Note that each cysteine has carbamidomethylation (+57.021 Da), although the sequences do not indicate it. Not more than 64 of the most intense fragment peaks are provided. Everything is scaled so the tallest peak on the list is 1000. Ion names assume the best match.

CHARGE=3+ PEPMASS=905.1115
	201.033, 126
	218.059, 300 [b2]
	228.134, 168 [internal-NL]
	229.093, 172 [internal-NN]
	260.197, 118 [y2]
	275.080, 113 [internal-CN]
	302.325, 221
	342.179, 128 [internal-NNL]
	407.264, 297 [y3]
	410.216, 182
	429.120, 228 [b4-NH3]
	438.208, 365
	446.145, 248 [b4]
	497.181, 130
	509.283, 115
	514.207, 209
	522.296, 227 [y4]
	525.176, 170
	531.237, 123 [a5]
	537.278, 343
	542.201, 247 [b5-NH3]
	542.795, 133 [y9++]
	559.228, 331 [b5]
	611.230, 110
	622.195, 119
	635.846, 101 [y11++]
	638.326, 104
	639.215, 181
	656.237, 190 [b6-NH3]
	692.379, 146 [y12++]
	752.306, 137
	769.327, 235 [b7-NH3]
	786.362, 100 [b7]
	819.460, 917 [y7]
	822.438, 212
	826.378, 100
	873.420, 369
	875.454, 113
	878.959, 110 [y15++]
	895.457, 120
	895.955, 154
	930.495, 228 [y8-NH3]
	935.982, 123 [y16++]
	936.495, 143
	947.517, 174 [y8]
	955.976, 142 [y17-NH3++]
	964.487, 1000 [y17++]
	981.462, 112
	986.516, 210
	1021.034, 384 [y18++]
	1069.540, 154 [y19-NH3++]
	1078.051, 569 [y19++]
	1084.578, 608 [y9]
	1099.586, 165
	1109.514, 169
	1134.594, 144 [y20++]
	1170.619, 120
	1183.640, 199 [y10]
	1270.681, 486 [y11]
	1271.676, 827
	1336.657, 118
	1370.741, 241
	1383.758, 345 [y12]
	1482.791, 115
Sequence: GCNNLNLGNNCVLSVHQPTVDFIK
Confidence in the match: 0.99
Not ruled out: -
PTMs: only the fixed ones | Theoretical neutral mass: 2712.3112 Da | Bond coverage: 16 of 23 | Termini: one end was not made by the enzyme | Stretches of unproven order: G1-C2, N10-V12, P18-V20, I23-K24

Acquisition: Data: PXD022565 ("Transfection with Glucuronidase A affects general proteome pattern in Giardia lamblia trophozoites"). Sample source (organism): Giardia duodenalis assemblage B. Sample details: strain: WBC6; material: trophozoites; genotype: wild type (untransfected); medium: modified TYI-S-33. Enzyme used for proteolysis: trypsin. Setup: Q Exactive HF, HCD.